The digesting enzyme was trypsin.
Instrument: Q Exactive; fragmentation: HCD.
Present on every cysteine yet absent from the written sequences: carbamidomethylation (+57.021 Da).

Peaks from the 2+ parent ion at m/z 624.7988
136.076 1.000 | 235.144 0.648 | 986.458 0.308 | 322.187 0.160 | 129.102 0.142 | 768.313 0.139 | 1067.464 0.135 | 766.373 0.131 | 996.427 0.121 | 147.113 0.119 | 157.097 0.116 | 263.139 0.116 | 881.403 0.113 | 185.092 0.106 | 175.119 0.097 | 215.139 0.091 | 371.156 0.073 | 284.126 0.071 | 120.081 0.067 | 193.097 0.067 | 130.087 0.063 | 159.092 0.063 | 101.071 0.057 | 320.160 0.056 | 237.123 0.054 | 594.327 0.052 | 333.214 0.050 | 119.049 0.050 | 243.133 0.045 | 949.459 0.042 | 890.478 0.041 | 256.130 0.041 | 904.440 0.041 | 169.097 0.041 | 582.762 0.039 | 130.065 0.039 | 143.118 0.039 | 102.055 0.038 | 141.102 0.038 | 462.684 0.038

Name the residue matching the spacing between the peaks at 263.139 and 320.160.
The spacing comes out at 57.021. That corresponds to glycine (G), residue mass 57.021.

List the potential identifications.
YVGYGDNFSVK (high)

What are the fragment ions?
120.081 → F immonium
129.102 → y1-18
130.087 → y1-17
136.076 → Y immonium
147.113 → y1
157.097 → VG internal
235.144 → a2
263.139 → b2
320.160 → b3
333.214 → y3
594.327 → y5
766.373 → y7
986.458 → y9

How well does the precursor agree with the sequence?
The calculated m/z is 624.7984, so the error is +0.6 ppm.